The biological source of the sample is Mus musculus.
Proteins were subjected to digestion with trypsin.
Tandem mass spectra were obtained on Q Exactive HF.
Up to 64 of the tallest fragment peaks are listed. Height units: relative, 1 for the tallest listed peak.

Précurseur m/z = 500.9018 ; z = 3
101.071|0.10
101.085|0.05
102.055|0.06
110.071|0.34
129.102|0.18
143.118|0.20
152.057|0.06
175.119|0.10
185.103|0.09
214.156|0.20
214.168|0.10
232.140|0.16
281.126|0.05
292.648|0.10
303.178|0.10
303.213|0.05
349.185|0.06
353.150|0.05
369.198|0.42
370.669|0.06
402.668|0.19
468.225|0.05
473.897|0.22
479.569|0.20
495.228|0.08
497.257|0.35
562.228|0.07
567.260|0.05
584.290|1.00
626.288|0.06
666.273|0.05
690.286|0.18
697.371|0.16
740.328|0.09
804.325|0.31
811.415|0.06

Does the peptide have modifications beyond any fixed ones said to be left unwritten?
Yes, record oxidation on M4.

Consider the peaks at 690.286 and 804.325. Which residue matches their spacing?
The match is asparagine (N): gap 114.039, residue mass 114.043.

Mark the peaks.
mz,ion
101.071,immonium Q
102.055,a(1)
110.071,immonium H
175.119,y(1)
185.103,y(3)^2
232.140,y(2)
292.648,y(5)^2
369.198,y(3)
402.668,b(6)^2
479.569,p-CH4SO^3
495.228,p-NH3^3
497.257,y(4)
562.228,b(4)
567.260,y(5)-NH3
584.290,y(5)
626.288,b(5)-CH4SO
690.286,b(5)
697.371,y(6)
740.328,b(6)-CH4SO
804.325,b(6)
811.415,y(7)

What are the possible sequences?
* EREM[Oxidation]QNLSQHGR (prob. 0.99)

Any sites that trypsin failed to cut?
Uncut after R2; total 1.

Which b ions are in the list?
b4, b5 and b6.